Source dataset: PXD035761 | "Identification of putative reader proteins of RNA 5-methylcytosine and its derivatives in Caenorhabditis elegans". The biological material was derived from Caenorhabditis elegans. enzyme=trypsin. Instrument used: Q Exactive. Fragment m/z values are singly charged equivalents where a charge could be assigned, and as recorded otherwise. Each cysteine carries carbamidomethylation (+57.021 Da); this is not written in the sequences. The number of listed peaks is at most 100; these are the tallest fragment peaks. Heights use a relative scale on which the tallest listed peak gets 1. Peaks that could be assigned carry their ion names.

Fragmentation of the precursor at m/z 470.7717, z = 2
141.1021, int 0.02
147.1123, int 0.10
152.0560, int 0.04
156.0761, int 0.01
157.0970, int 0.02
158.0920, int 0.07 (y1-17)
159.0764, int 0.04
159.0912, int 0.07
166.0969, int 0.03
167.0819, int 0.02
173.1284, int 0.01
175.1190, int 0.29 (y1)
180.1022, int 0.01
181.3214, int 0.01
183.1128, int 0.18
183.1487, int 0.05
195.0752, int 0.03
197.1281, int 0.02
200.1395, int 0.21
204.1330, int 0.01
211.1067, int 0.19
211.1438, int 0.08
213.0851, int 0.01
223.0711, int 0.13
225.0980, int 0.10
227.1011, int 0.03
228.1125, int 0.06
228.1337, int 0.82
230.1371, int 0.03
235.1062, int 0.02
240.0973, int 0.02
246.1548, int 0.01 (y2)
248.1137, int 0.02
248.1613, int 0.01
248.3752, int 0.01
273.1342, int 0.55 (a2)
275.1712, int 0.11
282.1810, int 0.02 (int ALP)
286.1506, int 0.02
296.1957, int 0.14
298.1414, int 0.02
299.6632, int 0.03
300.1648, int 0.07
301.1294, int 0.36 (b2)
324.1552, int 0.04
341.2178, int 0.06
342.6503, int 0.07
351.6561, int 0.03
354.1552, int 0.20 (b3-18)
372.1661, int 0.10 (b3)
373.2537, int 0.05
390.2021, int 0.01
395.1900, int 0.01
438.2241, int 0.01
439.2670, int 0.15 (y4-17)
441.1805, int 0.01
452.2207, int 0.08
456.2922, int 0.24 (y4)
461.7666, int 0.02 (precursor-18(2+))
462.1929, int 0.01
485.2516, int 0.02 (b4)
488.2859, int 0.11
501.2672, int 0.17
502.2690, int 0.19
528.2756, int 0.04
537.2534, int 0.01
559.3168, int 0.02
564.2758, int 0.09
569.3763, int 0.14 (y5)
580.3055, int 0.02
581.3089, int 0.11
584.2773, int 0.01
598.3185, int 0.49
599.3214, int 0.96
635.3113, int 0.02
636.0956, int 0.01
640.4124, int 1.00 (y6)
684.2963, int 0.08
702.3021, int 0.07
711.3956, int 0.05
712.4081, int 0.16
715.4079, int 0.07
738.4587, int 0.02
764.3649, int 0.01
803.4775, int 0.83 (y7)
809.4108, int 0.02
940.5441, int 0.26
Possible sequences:
#1 HYALPLAR, probability 99%
Mods: none
Chemical formula: C44H69N13O10
Monoisotopic mass: 939.5290 Da
Bond coverage: 6 of 7
From protein: Small ribosomal subunit protein eS8 (rps-8, P48156)
Species: Caenorhabditis elegans
Measured neutral mass: 939.529 Da